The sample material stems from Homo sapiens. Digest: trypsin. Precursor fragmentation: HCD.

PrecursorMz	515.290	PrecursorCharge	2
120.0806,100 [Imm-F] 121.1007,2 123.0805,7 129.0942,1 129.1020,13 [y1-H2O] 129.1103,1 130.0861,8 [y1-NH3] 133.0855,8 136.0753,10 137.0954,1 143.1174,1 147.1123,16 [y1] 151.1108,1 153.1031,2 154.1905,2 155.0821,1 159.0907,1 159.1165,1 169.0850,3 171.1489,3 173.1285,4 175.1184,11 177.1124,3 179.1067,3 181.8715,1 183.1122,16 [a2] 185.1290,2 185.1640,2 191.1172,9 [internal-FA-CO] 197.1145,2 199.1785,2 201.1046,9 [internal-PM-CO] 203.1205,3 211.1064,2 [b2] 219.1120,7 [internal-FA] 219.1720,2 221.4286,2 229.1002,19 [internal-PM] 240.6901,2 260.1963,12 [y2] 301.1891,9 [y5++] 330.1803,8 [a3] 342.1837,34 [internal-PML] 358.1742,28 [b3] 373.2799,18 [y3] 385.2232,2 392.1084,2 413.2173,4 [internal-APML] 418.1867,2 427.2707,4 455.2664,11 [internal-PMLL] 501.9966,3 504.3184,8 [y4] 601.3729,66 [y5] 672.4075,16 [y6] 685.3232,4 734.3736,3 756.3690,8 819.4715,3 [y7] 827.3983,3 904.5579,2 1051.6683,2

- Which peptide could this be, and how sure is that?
  (-17.03)-QVFAPMLLK
Match confidence: near certain, 99%

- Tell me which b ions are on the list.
  b2 and b3.

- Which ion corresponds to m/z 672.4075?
  Identity of m/z 672.4075: y6 - the last 6 residues (APMLLK), charge 1+.

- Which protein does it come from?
  Cytoplasmic dynein 2 heavy chain 1 (DYNC2H1, Q8NCM8), residues 114 to 122.